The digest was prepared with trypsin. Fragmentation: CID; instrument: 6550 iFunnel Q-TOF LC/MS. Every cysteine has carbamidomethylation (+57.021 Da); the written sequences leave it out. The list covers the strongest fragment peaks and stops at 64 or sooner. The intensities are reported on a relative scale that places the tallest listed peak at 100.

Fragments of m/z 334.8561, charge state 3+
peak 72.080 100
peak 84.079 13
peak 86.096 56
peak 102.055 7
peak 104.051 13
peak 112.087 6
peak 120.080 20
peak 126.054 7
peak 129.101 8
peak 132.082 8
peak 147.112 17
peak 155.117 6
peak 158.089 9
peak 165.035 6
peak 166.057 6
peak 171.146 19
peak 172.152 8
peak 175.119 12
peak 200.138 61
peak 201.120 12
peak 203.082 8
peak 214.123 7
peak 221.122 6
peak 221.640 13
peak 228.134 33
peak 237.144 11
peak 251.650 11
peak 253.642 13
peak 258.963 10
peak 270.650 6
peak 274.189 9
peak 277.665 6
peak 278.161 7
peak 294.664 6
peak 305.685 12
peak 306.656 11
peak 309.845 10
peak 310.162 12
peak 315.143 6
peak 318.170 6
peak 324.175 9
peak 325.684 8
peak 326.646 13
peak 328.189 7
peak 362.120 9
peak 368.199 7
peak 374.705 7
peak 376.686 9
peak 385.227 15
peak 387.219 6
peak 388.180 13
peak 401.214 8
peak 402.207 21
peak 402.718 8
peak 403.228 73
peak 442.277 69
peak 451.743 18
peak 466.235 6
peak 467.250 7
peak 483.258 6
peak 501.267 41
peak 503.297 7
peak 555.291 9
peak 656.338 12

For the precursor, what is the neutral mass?
Take the m/z, subtract 1.00728, multiply what remains by 3, and you get 1001.546 Da.

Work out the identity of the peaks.
72.080 (Imm-V), 403.228 (y3), 86.096 (Imm-L/I), 501.267 (b5), 388.180 (b4), 175.119 (y1), 251.650 (y4++), 274.189 (y2), 102.055 (Imm-E), 112.087 (Imm-R-NH3), 483.258 (b5-H2O)

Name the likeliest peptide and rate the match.
KGSDLVEVR
How sure: 95%
Other candidates: none close

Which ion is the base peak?
The ion Imm-V gives the peak at m/z 72.080; it corresponds to the immonium ion of valine.

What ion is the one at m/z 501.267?
m/z 501.267 is due to b5, that is, the first 5 residues (KGSDL), charge 1+.